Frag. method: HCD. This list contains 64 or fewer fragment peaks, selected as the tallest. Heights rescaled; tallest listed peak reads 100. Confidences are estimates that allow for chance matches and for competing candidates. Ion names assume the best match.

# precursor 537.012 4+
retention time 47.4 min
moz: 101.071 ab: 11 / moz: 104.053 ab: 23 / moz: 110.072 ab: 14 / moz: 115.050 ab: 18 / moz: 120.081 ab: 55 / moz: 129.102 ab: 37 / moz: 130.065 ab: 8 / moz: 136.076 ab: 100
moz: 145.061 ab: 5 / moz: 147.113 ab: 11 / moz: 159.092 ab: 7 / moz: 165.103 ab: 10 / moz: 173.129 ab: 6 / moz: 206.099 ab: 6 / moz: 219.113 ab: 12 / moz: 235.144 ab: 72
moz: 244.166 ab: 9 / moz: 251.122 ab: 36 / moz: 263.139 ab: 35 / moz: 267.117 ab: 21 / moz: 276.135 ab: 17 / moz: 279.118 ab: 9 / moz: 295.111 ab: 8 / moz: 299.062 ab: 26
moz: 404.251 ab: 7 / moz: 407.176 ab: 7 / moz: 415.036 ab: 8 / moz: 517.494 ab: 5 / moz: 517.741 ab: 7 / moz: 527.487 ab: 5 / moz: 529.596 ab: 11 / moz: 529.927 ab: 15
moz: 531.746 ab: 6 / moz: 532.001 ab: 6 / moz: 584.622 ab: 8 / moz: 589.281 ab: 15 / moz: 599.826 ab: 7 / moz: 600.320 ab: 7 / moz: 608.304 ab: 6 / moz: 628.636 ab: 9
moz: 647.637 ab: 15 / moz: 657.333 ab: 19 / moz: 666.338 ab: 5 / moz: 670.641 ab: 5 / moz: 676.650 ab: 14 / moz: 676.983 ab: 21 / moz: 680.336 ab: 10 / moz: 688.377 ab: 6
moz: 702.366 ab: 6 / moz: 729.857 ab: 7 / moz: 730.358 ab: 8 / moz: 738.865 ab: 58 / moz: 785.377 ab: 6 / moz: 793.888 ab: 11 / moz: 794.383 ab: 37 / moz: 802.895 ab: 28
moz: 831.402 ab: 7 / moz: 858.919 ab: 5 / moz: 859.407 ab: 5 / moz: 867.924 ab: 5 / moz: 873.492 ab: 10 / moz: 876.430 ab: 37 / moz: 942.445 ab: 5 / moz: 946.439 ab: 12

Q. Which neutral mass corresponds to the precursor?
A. 2144.019 Da; that is (m/z − 1.00728) times 4.

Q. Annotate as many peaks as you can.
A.
101.07,imm(Q)
104.05,imm(M)
110.07,imm(H)
120.08,imm(F)
129.10,y1-18
136.08,imm(Y)
147.11,y1
235.14,a2
251.12,internal MF-28
263.14,b2
267.12,internal YM-28
276.14,internal FQ
279.12,internal MF
295.11,internal YM
404.25,y4
407.18,internal MFQ
584.62,y15^3+
599.83,y11^2+
657.33,y12^2+
688.38,y6
729.86,y13-18^2+
730.36,y13-17^2+
738.87,y13^2+
793.89,y14-18^2+
794.38,y14-17^2+
802.90,y14^2+
867.92,y15-17^2+
873.49,y8
876.43,y15^2+

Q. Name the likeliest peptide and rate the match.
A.
  VYMFQYDSTHGKFHGTVK	99%

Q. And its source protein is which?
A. Glyceraldehyde-3-phosphate dehydrogenase (GAPDH, P04406), residues 44 to 61.